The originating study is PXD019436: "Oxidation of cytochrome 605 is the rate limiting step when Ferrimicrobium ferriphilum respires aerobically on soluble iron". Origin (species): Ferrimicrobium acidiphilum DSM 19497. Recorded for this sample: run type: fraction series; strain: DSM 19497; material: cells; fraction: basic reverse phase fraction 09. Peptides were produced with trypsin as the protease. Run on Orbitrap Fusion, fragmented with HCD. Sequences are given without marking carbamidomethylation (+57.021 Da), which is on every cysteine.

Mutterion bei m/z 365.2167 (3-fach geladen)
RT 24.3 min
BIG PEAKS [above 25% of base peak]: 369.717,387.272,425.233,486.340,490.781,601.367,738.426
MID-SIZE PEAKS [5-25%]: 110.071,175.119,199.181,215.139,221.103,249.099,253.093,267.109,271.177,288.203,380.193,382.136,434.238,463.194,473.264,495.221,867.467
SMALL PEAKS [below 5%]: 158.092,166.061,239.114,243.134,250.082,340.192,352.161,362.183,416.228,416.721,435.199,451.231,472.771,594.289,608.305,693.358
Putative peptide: LLEHDVVLR (99%)
Modified residues: none | Bonds covered: 8 of 8 | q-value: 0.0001 | Protein: Pup--protein ligase (pafA, A0A0D8FXC5) | Position in protein: 239-247 | Observed mass: 1092.628 Da | Order not fixed by the main ion series: none
Fragment assignments: H immonium at 110.071, y1-NH3+ at 158.092, y1+ at 175.119, a2+ at 199.181, int LE-CO at 215.139, int EH-CO at 239.114, int LE at 243.134, int EH-H2O at 249.099, int HD at 253.093, int EH at 267.109, y2-NH3+ at 271.177, y2+ at 288.203, int HDV at 352.161, int LEH-H2O at 362.183, y6++ at 369.717, int LEH at 380.193, int EHD at 382.136, y3+ at 387.272, y7-H2O++ at 425.233, y7++ at 434.238, int HDVV at 451.231, y4+ at 486.340, y8++ at 490.781, int LEHD at 495.221, y5+ at 601.367, b5+ at 608.305, y6+ at 738.426, y7+ at 867.467